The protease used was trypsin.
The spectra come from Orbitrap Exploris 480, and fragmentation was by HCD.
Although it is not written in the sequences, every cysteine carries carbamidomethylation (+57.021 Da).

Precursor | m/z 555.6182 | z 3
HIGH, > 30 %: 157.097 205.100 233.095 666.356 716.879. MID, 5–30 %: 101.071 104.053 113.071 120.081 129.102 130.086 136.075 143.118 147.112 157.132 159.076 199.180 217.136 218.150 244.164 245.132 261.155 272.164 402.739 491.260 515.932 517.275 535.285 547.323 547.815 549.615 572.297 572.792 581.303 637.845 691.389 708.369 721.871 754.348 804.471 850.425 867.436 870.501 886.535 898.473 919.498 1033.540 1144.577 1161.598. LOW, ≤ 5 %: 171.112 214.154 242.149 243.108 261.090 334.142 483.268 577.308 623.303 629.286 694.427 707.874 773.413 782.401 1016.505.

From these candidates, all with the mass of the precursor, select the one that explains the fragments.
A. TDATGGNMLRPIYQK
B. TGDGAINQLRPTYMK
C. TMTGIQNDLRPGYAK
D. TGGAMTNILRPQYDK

Selected: C, TMTGIQNDLRPGYAK. Series b and y, matched ions: 4 for A, 4 for B, 17 for C and 4 for D.

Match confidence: confident
Peak identities: imm. Q 101.071, imm. M 104.053, y1-H2O 129.102, y1-NH3 130.086, imm. Y 136.075, internal GI-CO 143.118, y1 147.112, internal TG 159.076, internal GI 171.112, a2 205.100, internal IQ-CO 214.154, y2 218.150, b2 233.095, internal IQ 242.149, internal QN 243.108, b3 334.142, y7^2+ 402.739, y9^2+ 517.275, y5 535.285, precursor-H2O^3+ 549.615, y10-H2O^2+ 572.297, y10-NH3^2+ 572.792, y10^2+ 581.303, y11^2+ 637.845, y12^2+ 666.356, y6 691.389, y13-H2O^2+ 707.874, y13-NH3^2+ 708.369, y13^2+ 716.879, y14^2+ 782.401, y7 804.471, y8 919.498, y9-NH3 1016.505, y9 1033.540, y10-NH3 1144.577, y10 1161.598